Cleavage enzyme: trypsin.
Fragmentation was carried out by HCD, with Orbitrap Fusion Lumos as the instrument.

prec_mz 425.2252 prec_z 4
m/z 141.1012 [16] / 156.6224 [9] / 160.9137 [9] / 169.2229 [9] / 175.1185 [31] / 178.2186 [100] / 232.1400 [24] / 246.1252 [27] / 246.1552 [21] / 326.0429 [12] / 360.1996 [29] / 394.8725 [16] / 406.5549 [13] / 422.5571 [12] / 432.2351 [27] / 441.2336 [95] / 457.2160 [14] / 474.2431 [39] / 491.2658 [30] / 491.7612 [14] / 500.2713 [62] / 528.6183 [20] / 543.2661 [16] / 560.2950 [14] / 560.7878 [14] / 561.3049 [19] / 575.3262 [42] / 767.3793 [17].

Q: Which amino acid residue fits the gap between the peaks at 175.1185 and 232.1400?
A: The gap equals 57.0215 and corresponds to glycine (G), which has a residue mass of 57.0215.

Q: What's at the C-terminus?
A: Arginine [R].

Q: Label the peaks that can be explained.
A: 175.12: y1+ | 232.14: y2+ | 360.20: y3+ | 432.24: b7-H2O++ | 441.23: b7++ | 457.22: y4-NH3+ | 474.24: y4+ | 491.76: b8++

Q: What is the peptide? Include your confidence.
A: RRPEQVDTK[GG]NQGR - secure, 99%

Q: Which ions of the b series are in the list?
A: b7 and b8.

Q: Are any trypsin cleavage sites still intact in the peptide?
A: No cut occurred after R1, so the count is 1.

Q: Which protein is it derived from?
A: E3 ubiquitin-protein ligase MIB2 (MIB2, Q96AX9), residues 454 to 466.

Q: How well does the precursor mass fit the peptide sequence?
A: Compared with the calculated m/z (425.2252), the error amounts to 0.0 ppm.